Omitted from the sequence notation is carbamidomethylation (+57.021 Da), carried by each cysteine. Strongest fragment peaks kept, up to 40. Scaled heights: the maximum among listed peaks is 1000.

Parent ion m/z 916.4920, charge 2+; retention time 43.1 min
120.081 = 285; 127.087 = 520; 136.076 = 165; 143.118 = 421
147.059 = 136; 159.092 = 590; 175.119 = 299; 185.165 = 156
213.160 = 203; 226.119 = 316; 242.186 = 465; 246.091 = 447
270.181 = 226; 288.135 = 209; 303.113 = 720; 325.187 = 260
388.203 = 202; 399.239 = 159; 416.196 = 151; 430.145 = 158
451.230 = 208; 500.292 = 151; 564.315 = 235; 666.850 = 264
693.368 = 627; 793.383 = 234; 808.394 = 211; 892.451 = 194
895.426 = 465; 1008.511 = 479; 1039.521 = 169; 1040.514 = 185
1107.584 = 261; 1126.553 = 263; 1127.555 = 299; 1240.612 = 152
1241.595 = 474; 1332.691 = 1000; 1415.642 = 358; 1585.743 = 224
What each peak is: immonium F 120.081; immonium W 159.092; y1 175.119; a2 185.165; b2 213.160; PQ internal 226.119; WT internal 288.135; PQV internal 325.187; b3 399.239; b4 500.292; y12^2+ 666.850; y6 693.368; y7 808.394; y8 895.426; y9 1008.511; y10 1107.584; y12 1332.691
Match: VLWTPQVLSN[Deamidated]GVQFSR
P(correct): 99%
Also possible: nothing close
Molecular formula: C84H130N22O24; Calculated monoisotopic mass: 1830.9628 Da; Intensity explained: 47%; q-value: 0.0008; Observed mass: 1830.969 Da; Order taken from the database: V1-L2, P5-Q6, G11-S15

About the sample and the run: The biological source of the sample is Equus caballus. The sample: material: embryo (conceptus). The digest was prepared with trypsin. Instrument: Q Exactive HF, HCD.